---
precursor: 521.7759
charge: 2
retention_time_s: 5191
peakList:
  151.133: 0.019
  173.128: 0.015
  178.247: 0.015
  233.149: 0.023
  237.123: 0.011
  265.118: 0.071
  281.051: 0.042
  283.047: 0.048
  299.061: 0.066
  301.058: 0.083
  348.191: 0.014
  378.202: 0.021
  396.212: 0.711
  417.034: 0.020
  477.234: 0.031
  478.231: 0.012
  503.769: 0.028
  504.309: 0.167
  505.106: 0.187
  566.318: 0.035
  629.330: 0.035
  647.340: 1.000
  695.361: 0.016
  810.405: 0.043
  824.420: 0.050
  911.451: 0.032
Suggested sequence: SLFEAVYTL, probability 0.45; SLFEGIYTI, probability 0.45
Annotated peaks, assuming the first: 233.149 y2+; 396.212 y3+; 566.318 y5+; 695.361 y6+; 348.191 b3+; 477.234 b4+; 647.340 b6+; 810.405 b7+; 911.451 b8+; 378.202 y3-H2O+; 824.420 y7-H2O+; 629.330 b6-H2O+; 173.128 a2+; 237.123 internal YT-CO; 265.118 internal YT

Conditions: The analysed material came from Homo sapiens. The sample: material: CD34-enriched hematopoietic progenitor cells from mobilized blood; clinical group: benign (no hematological malignancy); extract: HLA class I peptides (W6/32 immunoaffinity); method: nano-LC-MS/MS, Orbitrap Fusion Lumos, CID, positive. No protease digestion was performed before the peptides were measured. Spectra were acquired by CID fragmentation.